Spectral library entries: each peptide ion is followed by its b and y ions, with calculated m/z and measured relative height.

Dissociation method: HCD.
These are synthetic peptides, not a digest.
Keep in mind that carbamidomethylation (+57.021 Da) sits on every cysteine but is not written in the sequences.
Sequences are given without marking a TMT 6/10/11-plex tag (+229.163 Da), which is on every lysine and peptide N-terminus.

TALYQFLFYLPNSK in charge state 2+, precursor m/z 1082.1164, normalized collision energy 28
331.218 9 b1
376.276 8 y1
402.255 14 b2
463.308 7 y2
515.339 27 b3
577.351 2 y3
674.403 100 y4
678.402 20 b4
787.488 26 y5
806.461 20 b5
950.551 17 y6
953.529 16 b6
1066.613 20 b7
1097.619 16 y7
1210.703 7 y8
1213.682 12 b8
1357.772 4 y9
1376.745 8 b9
1485.830 2 y10
1489.829 8 b10
1648.894 1 y11

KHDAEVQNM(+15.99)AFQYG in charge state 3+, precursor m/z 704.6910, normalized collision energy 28
239.103 39 y2
367.161 12 y3
420.261 10 b3^2+
455.779 2 b4^2+
514.230 3 y4
520.300 12 b5^2+
569.835 17 b6^2+
587.428 2 b1
633.864 39 b7^2+
690.885 59 b8^2+
764.403 51 b9^2+
799.922 100 b10^2+
839.514 5 b3
873.456 39 b11^2+
937.485 27 b12^2+
1138.662 2 b6

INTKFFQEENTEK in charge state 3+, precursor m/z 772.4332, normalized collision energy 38
343.254 6 b1
376.276 100 y1
458.305 80 b4^2+
505.318 36 y2
531.839 86 b5^2+
605.373 57 b6^2+
606.366 49 y3
669.403 51 b7^2+
720.409 41 y4
733.924 31 b8^2+
798.445 8 b9^2+
849.452 30 y5
855.467 11 b10^2+
915.603 10 b4
978.494 27 y6
1062.671 13 b5
1106.553 12 y7
1209.740 9 b6
1253.621 6 y8
1337.798 5 b7

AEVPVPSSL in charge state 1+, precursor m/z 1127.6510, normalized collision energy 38
219.134 3 y2
301.207 16 b1
306.166 2 y3
403.219 18 y4
430.250 100 b2
529.318 44 b3
626.371 19 b4
725.440 9 b5

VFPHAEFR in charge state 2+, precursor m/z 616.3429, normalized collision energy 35
175.119 74 y1
322.187 92 y2
329.239 83 b1
330.167 6 y5^2+
355.713 57 b4^2+
391.232 16 b5^2+
455.753 33 b6^2+
476.307 100 b2
522.267 9 y4
573.360 20 b3
659.326 8 y5
710.419 23 b4
756.379 60 y6
781.456 8 b5
903.447 43 y7
910.498 21 b6
1057.567 12 b7